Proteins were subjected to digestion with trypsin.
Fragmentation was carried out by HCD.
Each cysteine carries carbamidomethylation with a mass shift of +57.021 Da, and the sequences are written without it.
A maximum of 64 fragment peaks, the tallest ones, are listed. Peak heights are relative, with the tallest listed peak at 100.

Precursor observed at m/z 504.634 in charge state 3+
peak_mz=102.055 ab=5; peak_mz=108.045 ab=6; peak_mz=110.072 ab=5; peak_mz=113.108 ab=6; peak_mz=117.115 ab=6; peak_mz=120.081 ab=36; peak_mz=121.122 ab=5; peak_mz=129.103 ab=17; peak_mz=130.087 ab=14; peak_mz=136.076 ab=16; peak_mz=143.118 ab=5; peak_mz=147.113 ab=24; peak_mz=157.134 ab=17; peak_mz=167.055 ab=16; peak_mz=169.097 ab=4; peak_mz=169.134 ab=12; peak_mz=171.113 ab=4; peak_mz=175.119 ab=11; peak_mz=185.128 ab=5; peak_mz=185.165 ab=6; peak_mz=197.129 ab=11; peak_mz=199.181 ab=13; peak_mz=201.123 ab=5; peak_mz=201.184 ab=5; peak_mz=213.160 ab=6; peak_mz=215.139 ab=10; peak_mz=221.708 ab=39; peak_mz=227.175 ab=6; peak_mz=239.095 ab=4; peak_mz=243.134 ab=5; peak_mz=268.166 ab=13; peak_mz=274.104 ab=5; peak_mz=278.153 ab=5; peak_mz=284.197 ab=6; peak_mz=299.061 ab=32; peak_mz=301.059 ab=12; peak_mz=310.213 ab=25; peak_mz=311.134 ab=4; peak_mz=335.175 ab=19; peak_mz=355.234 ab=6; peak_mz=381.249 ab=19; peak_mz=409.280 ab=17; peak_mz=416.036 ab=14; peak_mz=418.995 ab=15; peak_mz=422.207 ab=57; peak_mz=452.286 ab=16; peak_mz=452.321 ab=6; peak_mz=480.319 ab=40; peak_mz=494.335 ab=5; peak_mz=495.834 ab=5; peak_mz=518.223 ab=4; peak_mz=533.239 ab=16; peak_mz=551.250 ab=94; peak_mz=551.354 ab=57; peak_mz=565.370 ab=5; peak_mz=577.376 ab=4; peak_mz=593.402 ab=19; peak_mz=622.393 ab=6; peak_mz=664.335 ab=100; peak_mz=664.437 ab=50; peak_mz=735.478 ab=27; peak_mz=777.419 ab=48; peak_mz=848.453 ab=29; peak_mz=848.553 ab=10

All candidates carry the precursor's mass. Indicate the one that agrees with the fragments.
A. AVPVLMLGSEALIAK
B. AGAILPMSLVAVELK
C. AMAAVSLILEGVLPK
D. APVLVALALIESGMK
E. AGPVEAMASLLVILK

D; APVLVALALIESGMK.

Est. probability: 0.99
Matched peaks:
E immonium 102.06
y1-H2O 129.10
y1-NH3 130.09
VA-CO internal 143.12
y1 147.11
AL-CO internal 157.13
b2 169.10
PV-CO internal 169.13
VA internal 171.11
AL internal 185.13
VL-CO internal 185.17
PV internal 197.13
LI-CO internal 199.18
VL internal 213.16
IE-CO internal 215.14
LI internal 227.18
IE internal 243.13
b3 268.17
ESG internal 274.10
y2 278.15
LVA internal 284.20
PVL internal 310.21
y3 335.18
VALA internal 355.23
b4 381.25
PVLV internal 409.28
y4 422.21
a5 452.32
b5 480.32
y5-H2O 533.24
y5 551.25
b6 551.35
PVLVAL internal 593.40
y6 664.34
b7 664.44
b8 735.48
y7 777.42
y8 848.45
b9 848.55